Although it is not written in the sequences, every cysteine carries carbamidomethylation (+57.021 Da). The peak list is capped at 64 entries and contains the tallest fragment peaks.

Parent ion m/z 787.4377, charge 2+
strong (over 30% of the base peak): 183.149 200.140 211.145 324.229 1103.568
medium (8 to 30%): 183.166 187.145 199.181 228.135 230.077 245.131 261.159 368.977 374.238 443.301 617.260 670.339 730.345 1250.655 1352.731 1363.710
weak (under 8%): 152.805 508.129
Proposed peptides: {"PILFPFNEELLNK": 0.90}
Modified residues: none
Matched intensity: 82%
Cleavages seen: 5 of 12
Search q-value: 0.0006
Precursor neutral mass: 1572.861 Da
Order not fixed by the main ion series: P1-I2, P5-L10, N12-K13
Peak identities: 183.149 a2, 200.140 internal-LN-CO, 211.145 b2, 228.135 internal-LN, 245.131 internal-FP, 261.159 y2, 324.229 b3, 374.238 y3, 617.260 internal-PFNEE, 730.345 internal-PFNEEL, 1103.568 y9, 1250.655 y10, 1363.710 y11

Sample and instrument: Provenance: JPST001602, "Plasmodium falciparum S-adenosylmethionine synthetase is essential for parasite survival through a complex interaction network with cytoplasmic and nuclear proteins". Experimental condition: organism: Plasmodium falciparum; strain: NF54; extract: streptavidin pull-down of biotinylated proteins; method: nanoLC-MS/MS Orbitrap Exploris 480 DDA positive mode. Protease used: trypsin. The method of fragmentation was HCD.